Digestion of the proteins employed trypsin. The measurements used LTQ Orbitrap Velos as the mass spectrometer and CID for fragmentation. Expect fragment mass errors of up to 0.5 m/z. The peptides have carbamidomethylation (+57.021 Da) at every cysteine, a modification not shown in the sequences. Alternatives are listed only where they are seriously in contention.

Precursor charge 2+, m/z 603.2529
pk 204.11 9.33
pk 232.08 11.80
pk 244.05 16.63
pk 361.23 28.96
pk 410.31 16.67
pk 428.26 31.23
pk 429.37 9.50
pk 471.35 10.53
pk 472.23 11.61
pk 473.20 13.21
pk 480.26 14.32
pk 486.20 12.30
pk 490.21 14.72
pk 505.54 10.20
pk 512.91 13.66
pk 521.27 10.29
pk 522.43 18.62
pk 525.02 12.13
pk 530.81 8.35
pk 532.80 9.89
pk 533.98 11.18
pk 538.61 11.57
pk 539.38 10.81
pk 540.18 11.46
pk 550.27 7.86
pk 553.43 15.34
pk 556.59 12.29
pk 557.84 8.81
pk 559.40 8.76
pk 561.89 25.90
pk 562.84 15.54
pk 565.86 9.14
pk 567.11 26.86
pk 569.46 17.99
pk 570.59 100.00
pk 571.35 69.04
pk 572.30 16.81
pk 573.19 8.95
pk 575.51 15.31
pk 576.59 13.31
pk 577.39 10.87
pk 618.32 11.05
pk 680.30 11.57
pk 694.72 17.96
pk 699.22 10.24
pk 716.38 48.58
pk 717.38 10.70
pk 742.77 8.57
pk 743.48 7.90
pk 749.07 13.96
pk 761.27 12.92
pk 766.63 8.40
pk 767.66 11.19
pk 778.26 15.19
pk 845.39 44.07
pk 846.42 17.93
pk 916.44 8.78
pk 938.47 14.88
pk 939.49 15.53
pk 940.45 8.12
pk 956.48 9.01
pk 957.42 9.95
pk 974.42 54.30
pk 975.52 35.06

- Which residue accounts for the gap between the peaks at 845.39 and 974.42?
  The residue matching the gap of 129.03 is glutamate (E), residue mass 129.04.

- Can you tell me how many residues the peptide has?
  A total of 10 residues.

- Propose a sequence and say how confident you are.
  CAEEQCPSPK
Conf.: 99%

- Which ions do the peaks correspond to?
  204.11 (a2), 232.08 (b2), 244.05 (y2), 361.23 (b3), 428.26 (y4), 429.37 (y4 isotope), 472.23 (b4-H2O), 490.21 (b4), 618.32 (b5), 716.38 (y6), 717.38 (y6 isotope), 761.27 (b6-NH3), 778.26 (b6), 845.39 (y7), 846.42 (y7 isotope), 957.42 (y8-NH3), 974.42 (y8), 975.52 (y8 isotope)